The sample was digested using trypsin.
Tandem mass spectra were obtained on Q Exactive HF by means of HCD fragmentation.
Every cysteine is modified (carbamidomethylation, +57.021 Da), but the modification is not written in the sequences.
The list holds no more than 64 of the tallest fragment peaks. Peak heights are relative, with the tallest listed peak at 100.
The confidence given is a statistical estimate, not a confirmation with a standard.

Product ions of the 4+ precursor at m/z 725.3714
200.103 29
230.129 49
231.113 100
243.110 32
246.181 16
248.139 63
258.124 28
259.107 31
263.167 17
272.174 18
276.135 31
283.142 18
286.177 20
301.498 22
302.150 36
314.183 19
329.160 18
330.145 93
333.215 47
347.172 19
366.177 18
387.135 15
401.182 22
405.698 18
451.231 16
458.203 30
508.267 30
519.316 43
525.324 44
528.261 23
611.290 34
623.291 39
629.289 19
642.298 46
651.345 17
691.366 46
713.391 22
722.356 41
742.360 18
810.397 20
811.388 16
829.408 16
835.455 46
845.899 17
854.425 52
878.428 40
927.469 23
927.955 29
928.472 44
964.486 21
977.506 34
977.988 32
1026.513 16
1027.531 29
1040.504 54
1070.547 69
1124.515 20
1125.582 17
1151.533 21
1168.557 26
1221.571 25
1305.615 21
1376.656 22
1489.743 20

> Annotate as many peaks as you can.
246.181 y2
333.215 y3
519.316 y5
691.366 y7
854.425 y8
1040.504 y9
1168.557 y10
1305.615 y11
1376.656 y12
1489.743 y13
878.428 y15^2+
927.955 y16^2+
977.506 y17^2+
1070.547 y19^2+
276.135 b2
347.172 b3
1151.533 y10-17
258.124 b2-18
259.107 b2-17
329.160 b3-18
330.145 b3-17
401.182 b4-17
458.203 b5-17
528.261 b6-18
642.298 b7-18
742.360 b8-17
927.469 b10-18
1027.531 b11-17
248.139 a2
200.103 int AAG
243.110 int GAN
286.177 int VSV
366.177 int VHE
451.231 int HELA

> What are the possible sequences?
- QFAAGANVSVVVHELAHQWYGDSVSVK	99%

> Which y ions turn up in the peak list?
y2, y3, y5, y7, y8, y9, y10, y11, y12, y13, y15, y16, y17 and y19.

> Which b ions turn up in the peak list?
b2 and b3.

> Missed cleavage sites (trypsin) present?
Missed cleavages: none.

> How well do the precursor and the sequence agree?
theoretical_mz=725.3688; error=+3.6 ppm.